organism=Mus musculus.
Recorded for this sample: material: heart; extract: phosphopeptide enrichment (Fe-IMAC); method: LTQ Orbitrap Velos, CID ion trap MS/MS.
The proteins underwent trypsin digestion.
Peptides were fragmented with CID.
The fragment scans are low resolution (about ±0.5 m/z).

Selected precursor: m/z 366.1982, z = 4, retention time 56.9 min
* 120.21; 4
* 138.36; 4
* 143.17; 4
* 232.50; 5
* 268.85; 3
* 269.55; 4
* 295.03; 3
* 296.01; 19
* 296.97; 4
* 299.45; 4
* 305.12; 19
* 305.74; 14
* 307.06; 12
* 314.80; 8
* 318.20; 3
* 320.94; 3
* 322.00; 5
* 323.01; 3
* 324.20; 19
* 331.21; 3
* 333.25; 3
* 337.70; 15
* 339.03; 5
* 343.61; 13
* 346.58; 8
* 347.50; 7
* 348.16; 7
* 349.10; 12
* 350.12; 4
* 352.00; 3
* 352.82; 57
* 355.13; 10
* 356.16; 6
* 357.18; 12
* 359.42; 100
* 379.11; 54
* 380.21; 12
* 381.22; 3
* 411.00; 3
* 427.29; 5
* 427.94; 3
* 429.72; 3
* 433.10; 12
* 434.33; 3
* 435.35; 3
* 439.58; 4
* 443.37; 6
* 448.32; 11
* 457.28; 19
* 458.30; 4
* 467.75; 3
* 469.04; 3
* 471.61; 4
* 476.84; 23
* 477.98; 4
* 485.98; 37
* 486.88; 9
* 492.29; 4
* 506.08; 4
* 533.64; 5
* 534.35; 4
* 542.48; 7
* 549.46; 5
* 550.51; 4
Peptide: (fo)-HKTGPNLHGLFGR
Estimated confidence: more likely than not
Precursor neutral mass: 1460.764 Da
Identified fragments:
y3: 379.11
b9++: 485.98
b9-H2O++: 476.84
y8++ or b8++: 457.28
y9+++: 337.70
y6++: 343.61
y3 isotope: 380.21
y12+++: 433.10
b8-H2O++ or y8-H2O++: 448.32
y4: 492.29